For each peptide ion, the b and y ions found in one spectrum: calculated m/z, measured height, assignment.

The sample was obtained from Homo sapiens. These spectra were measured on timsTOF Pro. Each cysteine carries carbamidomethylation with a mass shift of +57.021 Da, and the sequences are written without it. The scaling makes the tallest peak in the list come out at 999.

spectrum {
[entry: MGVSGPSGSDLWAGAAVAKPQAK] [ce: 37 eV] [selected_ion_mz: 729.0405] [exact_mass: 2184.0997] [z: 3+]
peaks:
- 288.138 / 528 (b3)
- 375.170 / 401 (b4)
- 442.272 / 520 (y9++)
- 443.261 / 999 (y4)
- 571.356 / 373 (y5)
- 599.341 / 549 (y12++)
- 642.393 / 900 (y6)
- 741.462 / 591 (y7)
- 756.912 / 746 (y15++)
- 785.423 / 443 (y16++)
- 812.499 / 267 (y8)
- 828.939 / 640 (y17++)
- 875.356 / 408 (b10)
- 877.465 / 394 (y18++)
- 883.536 / 535 (y9)
- 905.976 / 605 (y19++)
- 940.557 / 436 (y10)
- 949.492 / 373 (y20++)
- 988.440 / 373 (b11)
- 1011.595 / 514 (y11)
- 1174.520 / 542 (b12)
- 1197.674 / 373 (y12)
}

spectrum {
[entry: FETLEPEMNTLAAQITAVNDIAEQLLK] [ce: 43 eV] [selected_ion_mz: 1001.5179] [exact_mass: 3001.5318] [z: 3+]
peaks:
- 260.197 / 559 (y2)
- 373.281 / 728 (y3)
- 378.166 / 618 (b3)
- 491.250 / 745 (b4)
- 501.340 / 703 (y4)
- 620.293 / 449 (b5)
- 630.382 / 576 (y5)
- 657.867 / 948 (y12++)
- 701.419 / 652 (y6)
- 929.530 / 245 (y8)
- 1043.573 / 423 (y9)
- 1091.471 / 525 (b9)
- 1142.642 / 390 (y10)
- 1143.604 / 313 (y21++)
- 1192.130 / 999 (y22++)
- 1192.519 / 474 (b10)
- 1213.679 / 542 (y11)
- 1305.603 / 186 (b11)
- 1314.726 / 643 (y12)
}

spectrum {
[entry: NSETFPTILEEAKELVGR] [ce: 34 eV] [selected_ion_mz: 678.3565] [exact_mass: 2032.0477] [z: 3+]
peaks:
- 432.173 / 201 (b4)
- 444.293 / 570 (y4)
- 515.780 / 117 (y9++)
- 572.322 / 607 (y10++)
- 573.336 / 229 (y5)
- 628.864 / 579 (y11++)
- 679.388 / 388 (y12++)
- 701.430 / 318 (y6)
- 727.914 / 999 (y13++)
- 801.448 / 644 (y14++)
- 851.972 / 331 (y15++)
- 901.465 / 364 (b16++)
- 901.510 / 42 (y8)
- 916.494 / 779 (y16++)
- 1030.553 / 191 (y9)
- 1143.637 / 173 (y10)
- 1357.769 / 131 (y12)
- 1454.821 / 303 (y13)
}

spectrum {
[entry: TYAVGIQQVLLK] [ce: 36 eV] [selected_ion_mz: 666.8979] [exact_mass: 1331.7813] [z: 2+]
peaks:
- 336.155 / 504 (b3)
- 600.408 / 761 (y5)
- 898.572 / 415 (y8)
- 997.640 / 999 (y9)
- 1068.678 / 504 (y10)
}

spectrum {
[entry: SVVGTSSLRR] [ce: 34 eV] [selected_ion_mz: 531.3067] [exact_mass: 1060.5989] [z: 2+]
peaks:
- 531.336 / 669 (y4)
- 618.368 / 999 (y5)
- 719.416 / 742 (y6)
- 776.437 / 760 (y7)
- 875.506 / 578 (y8)
- 887.495 / 339 (b9)
}

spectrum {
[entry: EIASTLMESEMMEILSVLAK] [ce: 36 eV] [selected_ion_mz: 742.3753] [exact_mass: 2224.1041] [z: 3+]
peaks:
- 218.150 / 593 (y2)
- 401.203 / 999 (b4)
- 517.334 / 864 (y5)
- 615.335 / 749 (b6)
- 630.419 / 759 (y6)
- 743.503 / 468 (y7)
- 746.375 / 416 (b7)
- 872.545 / 520 (y8)
- 875.418 / 500 (b8)
- 1003.586 / 343 (y9)
- 1134.626 / 270 (y10)
}

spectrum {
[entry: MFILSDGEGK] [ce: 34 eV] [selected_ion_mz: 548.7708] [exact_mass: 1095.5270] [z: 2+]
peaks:
- 279.116 / 502 (b2)
- 333.177 / 338 (y3)
- 390.198 / 422 (y4)
- 392.200 / 216 (b3)
- 505.225 / 300 (y5)
- 592.257 / 605 (y6)
- 592.316 / 197 (b5)
- 705.341 / 999 (y7)
- 818.425 / 586 (y8)
- 965.494 / 150 (y9)
}